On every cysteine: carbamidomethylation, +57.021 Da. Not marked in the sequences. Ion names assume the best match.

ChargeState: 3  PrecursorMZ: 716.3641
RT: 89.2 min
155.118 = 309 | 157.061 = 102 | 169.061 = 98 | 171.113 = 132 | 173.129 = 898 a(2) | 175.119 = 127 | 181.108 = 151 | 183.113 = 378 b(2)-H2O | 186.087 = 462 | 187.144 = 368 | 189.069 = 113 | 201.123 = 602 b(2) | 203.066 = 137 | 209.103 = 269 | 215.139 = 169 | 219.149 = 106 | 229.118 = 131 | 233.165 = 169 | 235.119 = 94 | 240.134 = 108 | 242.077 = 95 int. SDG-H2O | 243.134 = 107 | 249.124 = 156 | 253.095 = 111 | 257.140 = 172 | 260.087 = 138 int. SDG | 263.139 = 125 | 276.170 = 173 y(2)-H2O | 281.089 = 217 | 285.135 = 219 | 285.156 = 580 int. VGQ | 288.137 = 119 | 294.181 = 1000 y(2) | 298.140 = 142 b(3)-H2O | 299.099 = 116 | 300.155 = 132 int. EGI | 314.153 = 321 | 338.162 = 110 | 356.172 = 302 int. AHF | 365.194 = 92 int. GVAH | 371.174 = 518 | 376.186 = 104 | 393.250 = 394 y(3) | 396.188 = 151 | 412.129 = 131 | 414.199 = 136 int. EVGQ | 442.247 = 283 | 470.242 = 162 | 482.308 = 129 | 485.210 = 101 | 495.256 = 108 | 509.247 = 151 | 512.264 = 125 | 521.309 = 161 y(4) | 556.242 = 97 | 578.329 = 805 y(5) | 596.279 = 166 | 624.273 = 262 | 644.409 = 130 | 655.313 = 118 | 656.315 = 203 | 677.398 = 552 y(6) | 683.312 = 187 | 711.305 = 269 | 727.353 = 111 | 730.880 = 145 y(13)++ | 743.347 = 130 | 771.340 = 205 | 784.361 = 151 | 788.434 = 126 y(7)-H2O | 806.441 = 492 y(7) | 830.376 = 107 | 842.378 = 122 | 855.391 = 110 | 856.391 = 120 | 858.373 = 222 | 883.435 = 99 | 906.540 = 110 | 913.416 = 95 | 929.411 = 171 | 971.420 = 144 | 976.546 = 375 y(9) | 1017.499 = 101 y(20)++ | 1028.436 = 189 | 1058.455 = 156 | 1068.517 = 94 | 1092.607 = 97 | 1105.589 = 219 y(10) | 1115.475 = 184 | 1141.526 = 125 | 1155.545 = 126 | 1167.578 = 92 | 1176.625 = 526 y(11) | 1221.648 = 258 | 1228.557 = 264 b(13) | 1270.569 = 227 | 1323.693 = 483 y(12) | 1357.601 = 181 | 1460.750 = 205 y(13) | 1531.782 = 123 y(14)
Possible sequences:
  LSDGSGVAHFAEGIEVGQVFK - secure
Modifications: none
Elemental formula: C96H147N25O31
Calculated mass: 2146.0695 Da
Matched intensity: 45%
Cleavages seen: 15 of 20
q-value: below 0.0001
Species: Staphylococcus aureus
Residues the ladder does not order: D3-V7, F20-K21

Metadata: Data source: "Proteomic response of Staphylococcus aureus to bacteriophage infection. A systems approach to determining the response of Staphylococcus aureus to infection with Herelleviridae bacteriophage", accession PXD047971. Sample origin: Staphylococcus aureus. Cleavage enzyme: trypsin. Tandem mass spectra were obtained on Q Exactive HF.